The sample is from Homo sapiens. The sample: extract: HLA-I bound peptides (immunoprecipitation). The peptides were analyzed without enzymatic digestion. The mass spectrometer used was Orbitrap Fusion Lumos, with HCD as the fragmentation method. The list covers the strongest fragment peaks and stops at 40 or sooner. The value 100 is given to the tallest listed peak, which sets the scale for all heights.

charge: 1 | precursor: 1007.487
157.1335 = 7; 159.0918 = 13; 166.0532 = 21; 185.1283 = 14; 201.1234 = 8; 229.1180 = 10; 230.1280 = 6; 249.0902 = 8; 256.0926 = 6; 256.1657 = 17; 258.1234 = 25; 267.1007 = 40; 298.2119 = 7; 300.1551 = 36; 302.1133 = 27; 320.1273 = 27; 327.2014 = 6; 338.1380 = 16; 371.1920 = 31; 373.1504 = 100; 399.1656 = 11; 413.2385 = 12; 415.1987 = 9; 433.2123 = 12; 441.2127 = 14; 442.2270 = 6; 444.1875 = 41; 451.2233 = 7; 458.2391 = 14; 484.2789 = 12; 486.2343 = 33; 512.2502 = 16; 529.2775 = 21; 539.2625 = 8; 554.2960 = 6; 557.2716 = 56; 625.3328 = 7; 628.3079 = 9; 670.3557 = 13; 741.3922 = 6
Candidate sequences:
1) AWDIAIATM[Oxidation] (prob. 99%)
Formula: C45H70N10O14S
Monoisotopic mass: 1006.4794 Da
Backbone bonds with an ion: 7 of 8
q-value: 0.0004
Protein's organism: Homo sapiens
Measured neutral mass: 1006.480 Da
Peak assignments: y1 166.0532; y2 267.1007; y3 338.1380; y4 451.2233; b2 258.1234; b3 373.1504; b4 486.2343; b5 557.2716; b6 670.3557; b7 741.3922; y2-H2O 249.0902; y3-H2O 320.1273; y4-H2O 433.2123; b5-H2O 539.2625; a2 230.1280; a4 458.2391; a5 529.2775; int IA-CO 157.1335; int IA 185.1283; int DI-CO 201.1234; int DI 229.1180; int AIA 256.1657; int IAI 298.2119; int DIA 300.1551; int WD 302.1133; int DIAI 413.2385; int WDI 415.1987; imm. W 159.0918